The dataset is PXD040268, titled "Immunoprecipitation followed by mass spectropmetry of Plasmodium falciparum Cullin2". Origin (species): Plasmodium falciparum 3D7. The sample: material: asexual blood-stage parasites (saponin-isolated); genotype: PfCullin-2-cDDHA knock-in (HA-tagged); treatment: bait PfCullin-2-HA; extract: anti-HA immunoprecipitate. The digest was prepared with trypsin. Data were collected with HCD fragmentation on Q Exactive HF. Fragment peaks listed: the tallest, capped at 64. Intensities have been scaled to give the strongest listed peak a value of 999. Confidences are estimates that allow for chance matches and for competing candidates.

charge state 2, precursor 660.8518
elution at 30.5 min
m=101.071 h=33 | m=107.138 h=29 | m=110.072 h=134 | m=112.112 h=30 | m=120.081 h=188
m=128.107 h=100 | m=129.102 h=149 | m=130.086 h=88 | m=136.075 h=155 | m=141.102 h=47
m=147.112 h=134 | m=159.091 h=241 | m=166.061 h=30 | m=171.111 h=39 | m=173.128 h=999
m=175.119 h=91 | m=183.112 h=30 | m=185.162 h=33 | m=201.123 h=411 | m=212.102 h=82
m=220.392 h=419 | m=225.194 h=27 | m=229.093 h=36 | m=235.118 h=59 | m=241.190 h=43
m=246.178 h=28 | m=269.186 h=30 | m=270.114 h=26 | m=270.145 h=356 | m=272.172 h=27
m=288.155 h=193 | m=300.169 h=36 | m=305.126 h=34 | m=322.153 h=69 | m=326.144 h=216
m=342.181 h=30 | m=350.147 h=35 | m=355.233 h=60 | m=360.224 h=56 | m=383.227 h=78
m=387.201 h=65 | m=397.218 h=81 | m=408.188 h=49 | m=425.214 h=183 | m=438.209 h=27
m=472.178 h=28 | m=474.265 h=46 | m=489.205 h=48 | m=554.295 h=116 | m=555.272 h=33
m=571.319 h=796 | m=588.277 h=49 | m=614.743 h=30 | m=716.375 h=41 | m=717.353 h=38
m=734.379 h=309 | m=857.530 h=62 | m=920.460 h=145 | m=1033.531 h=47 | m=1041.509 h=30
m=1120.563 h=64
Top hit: SISLWYPNNVK
P(correct): 99%
Elemental formula: C62H93N15O17
Explained intensity: 73%
Backbone bonds with an ion: 9 of 10
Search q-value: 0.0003
From protein: WD repeat-containing protein, putative (PF3D7_1410300, Q8ILZ2)
Protein's organism: Plasmodium falciparum
Precursor neutral mass: 1319.689 Da
Order taken from the database: S1-I2
Ions assigned: 147.112: y1; 246.178: y2; 360.224: y3; 474.265: y4; 571.319: y5; 734.379: y6; 920.460: y7; 1120.563: y9; 201.123: b2; 288.155: b3; 129.102: y1-H2O; 130.086: y1-NH3; 554.295: y5-NH3; 717.353: y6-NH3; 183.112: b2-H2O; 270.145: b3-H2O; 383.227: b4-H2O; 173.128: a2; 212.102: int PN; 229.093: int NN; 272.172: int LW-CO; 300.169: int LW; 322.153: int WY-CO; 326.144: int PNN; 350.147: int WY; 387.201: int SLW; 425.214: int PNNV; 489.205: int YPNN; 136.075: imm. Y; 159.091: imm. W